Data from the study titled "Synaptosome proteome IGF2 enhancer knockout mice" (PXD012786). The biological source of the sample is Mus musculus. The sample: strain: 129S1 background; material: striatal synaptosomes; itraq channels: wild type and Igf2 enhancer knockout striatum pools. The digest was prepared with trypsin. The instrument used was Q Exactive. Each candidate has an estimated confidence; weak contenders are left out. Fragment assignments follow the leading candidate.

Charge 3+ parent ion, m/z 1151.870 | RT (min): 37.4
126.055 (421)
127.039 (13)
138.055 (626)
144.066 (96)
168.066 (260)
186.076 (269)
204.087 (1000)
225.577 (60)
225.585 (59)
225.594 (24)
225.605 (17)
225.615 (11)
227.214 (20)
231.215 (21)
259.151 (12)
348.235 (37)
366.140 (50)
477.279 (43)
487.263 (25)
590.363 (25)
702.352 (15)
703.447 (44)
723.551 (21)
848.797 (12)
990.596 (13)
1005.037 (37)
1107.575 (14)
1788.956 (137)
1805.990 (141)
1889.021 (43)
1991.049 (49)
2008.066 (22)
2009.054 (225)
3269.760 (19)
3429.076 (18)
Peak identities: y2 +GK(itraq4) (348.235); y3 +E (477.279); y4 +I (590.363); y5 +L (703.447); y8 +STV (990.596); b1 +(itraq4)-N (259.151); b3 +VE (487.263); b5 +TN (702.352); HexNAc fragment oxonium (138.055); HexNAc fragment oxonium (144.066); HexNAc-2H2O oxonium (168.066); HexNAc-H2O oxonium (186.076); HexNAc oxonium (204.087); HexHexNAc oxonium (366.140); Y1^2 (1005.037); Y0 (1805.990); Y1 (2009.054)
Potential peptides:
#1 (itraq4)-NVETNNSTVLIEGK(itraq4) plus an N-glycan near 1648 Da; its composition is open [90%]